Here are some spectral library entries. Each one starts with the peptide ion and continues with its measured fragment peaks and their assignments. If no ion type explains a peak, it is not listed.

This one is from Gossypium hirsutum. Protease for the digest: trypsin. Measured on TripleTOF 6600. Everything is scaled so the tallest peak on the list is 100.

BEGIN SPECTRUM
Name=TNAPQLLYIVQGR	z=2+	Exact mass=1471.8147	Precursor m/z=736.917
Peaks
{216.1010, 59} b2 / {232.1410, 35} y2 / {287.1350, 20} b3 / {459.2650, 11} y4 / {848.4910, 24} y7 / {961.5710, 10} y8
{1014.5550, 14} b9 / {1186.7100, 100} y10 / {1257.7350, 27} y11 / {1472.8140, 20} p
END SPECTRUM
Posterior probability: 98%

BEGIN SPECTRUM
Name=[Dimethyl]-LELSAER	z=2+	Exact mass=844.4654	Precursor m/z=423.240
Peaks
{271.1670, 30} b2 / {375.2010, 2} y3 / {384.2500, 3} b3 / {462.2330, 20} y4 / {575.3160, 100} y5 / {845.4730, 85} p
END SPECTRUM
Posterior probability: 90%

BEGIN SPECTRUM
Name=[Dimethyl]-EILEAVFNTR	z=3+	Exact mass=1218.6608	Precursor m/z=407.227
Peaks
{120.0830, 21} immonium F / {130.0860, 6} a1 / {276.1620, 5} y2 / {390.2140, 30} y3 / {401.2200, 5} p-H2O 3+ / {495.2800, 14} b4-H2O
{513.2880, 9} b4 / {520.2510, 5} y4-NH3 / {537.2820, 100} y4 / {566.3110, 9} b5-H2O / {584.3290, 22} b5 / {636.3490, 5} y5
{683.3940, 15} b6
END SPECTRUM
Posterior probability: 90%

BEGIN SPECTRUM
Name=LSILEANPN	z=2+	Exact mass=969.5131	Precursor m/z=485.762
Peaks
{133.0600, 4} y1 / {173.1300, 6} a2 / {201.1230, 12} b2 / {212.1030, 3} y2-H2O / {230.1160, 100} y2 / {296.1980, 8} b3-H2O
{314.2080, 11} b3 / {327.1380, 2} y3-NH3 / {344.1590, 14} y3 / {399.2980, 3} a4 / {415.1960, 4} y4 / {427.2990, 5} b4
{428.2140, 3} internal LEAN / {477.2520, 14} p-NH3 2+ / {527.2180, 1} y5-NH3 / {538.3290, 3} b5-H2O / {544.2430, 6} y5 / {556.3350, 7} b5
{609.3620, 5} b6-H2O / {627.3720, 11} b6 / {640.2890, 2} y6-NH3 / {657.3110, 5} y6 / {724.4010, 5} b7-NH3 / {741.4190, 17} b7
{753.3890, 1} y7-NH3 / {770.4110, 2} y7 / {838.4720, 2} b8 / {970.5240, 7} p
END SPECTRUM
Posterior probability: 99%